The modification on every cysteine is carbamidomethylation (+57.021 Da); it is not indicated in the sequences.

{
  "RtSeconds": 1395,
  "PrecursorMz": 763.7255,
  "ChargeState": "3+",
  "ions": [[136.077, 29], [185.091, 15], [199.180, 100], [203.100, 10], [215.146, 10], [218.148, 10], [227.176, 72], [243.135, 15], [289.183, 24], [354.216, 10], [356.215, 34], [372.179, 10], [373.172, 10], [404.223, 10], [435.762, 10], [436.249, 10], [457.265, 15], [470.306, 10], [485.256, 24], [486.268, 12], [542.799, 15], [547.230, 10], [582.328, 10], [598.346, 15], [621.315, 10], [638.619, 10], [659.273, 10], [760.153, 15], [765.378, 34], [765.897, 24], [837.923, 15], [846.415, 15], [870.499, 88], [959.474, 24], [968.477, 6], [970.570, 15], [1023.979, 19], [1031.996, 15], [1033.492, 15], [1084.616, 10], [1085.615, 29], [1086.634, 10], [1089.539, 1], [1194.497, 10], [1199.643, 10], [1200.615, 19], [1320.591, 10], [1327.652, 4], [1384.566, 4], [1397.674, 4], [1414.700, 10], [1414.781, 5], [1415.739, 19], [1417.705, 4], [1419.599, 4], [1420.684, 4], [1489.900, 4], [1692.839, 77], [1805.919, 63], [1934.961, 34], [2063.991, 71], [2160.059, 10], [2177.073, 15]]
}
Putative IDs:
1. LLEELYNSQDDVPQKLDAAK: near certain, 99%
Elemental formula: C100H161N25O36 | Matched intensity: 42% | Bonds covered: 11 of 19 | Precursor neutral mass: 2288.155 Da
Peak assignments:
mz,ion
136.077,imm(Y)
199.180,a2+
218.148,y2+
227.176,b2+
243.135,int LE
289.183,y3+
356.215,b3+
435.762,y8++
457.265,a4+
485.256,b4+
542.799,y10++
598.346,b5+
846.415,y15++
870.499,y8+
1031.996,y18++
1084.616,y10+
1199.643,y11+
1320.591,b11+
1397.674,y13-NH3+
1414.700,y13+

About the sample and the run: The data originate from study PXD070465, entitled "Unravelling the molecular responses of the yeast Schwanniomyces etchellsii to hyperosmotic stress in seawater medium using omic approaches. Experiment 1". Digestion: trypsin. Spectra from TripleTOF 6600+.